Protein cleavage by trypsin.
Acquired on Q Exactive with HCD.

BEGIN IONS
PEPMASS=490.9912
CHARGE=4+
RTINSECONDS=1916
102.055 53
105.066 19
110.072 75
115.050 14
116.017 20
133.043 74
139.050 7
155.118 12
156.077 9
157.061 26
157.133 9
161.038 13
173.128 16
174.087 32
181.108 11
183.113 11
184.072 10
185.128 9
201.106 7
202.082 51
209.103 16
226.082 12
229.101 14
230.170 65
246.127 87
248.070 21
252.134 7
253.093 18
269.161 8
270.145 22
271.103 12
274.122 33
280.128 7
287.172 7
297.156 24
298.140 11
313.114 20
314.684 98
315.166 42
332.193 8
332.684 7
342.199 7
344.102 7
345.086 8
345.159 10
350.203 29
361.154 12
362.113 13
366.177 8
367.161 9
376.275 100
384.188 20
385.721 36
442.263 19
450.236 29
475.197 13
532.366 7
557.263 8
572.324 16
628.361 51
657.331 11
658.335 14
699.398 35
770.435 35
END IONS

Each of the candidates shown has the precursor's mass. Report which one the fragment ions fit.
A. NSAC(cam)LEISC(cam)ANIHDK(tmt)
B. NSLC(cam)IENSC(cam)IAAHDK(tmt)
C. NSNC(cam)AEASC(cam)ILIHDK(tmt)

Select B (NSLC(cam)IENSC(cam)IAAHDK(tmt)). The counts of b and y ions that match are 4 for A, 11 for B and 4 for C.

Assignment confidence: firm
What each peak is: imm. E at 102.06, imm. H at 110.07, imm. C(cam) at 133.04, int(IA-CO) at 157.13, a2 at 174.09, int(AH-CO) at 181.11, b2-H2O at 184.07, int(IA) at 185.13, b2 at 202.08, int(AH) at 209.10, intact tag at 230.17, int(LC(cam)-CO) at 246.13, int(SC(cam)) at 248.07, int(HD) at 253.09, int(LC(cam)) at 274.12, a3 at 287.17, b3-H2O at 297.16, b3-NH3 at 298.14, y3^2+ at 314.68, b3 at 315.17, int(NSC(cam)-H2O) at 344.10, int(C(cam)IA) at 345.16, y4^2+ at 350.20, int(SLC(cam)) at 361.15, int(NSC(cam)) at 362.11, y1 at 376.28, y5^2+ at 385.72, y6^2+ at 442.26, b4 at 475.20, y3 at 628.36, y4 at 699.40, y5 at 770.44